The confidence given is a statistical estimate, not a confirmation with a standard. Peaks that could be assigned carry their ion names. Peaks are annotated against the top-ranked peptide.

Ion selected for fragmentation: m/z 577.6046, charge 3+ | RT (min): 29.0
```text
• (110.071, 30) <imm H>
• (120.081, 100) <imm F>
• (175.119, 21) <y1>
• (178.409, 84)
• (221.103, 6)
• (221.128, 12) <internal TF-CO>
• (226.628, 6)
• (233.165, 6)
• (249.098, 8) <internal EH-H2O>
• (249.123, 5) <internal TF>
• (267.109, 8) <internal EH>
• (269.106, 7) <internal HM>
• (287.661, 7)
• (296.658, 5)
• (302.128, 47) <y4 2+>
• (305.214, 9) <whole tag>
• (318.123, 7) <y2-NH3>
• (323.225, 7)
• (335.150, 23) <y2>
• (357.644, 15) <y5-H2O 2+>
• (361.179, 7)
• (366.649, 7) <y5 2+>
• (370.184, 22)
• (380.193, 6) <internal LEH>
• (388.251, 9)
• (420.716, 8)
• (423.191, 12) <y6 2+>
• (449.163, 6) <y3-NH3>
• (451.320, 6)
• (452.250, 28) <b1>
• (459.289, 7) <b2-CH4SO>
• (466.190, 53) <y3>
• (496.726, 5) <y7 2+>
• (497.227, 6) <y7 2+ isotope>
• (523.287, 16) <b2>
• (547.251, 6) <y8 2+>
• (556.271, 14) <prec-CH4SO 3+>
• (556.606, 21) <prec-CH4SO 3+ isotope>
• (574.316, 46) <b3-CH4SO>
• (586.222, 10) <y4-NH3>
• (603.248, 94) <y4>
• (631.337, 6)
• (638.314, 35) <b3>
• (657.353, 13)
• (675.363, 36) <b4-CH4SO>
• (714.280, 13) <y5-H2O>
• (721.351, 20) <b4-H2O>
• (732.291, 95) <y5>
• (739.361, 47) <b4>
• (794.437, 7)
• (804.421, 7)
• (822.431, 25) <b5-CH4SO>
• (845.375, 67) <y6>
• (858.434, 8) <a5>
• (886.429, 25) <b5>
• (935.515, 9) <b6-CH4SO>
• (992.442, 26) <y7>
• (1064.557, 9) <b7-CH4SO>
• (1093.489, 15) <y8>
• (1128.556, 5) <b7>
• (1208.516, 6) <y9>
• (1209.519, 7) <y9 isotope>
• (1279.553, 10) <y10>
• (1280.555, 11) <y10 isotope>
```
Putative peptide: (+304.21)-M(+15.99)ADTFLEHMC(+57.02)R - almost certain, 99%
Modifications: a TMTpro tag on the N-terminus, oxidation on M1 and carbamidomethylation on C10
Elemental formula: C66[13C]7H116N18[15N]2O22S3
Bonds covered: 10 of 10
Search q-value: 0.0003
From protein: Pyruvate kinase PKM (PKM, P14618)
Species: Homo sapiens
Precursor neutral mass: 1729.792 Da
Termini: one end was not made by the enzyme
Residues the ladder does not order: none

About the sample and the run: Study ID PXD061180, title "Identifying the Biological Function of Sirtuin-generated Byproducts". The sample was prepared from Homo sapiens. The sample: strain: HCT116; material: cell lysate; extract: soluble fraction after 48-58 °C heat gradient; multiplexed treatments: water control, O-acetyl-ADP-ribose, ADP-ribose, nicotinamide, NAD, AMP (1 mM each). Protein cleavage by trypsin. Instrument: Orbitrap Fusion Lumos (fragmentation by HCD).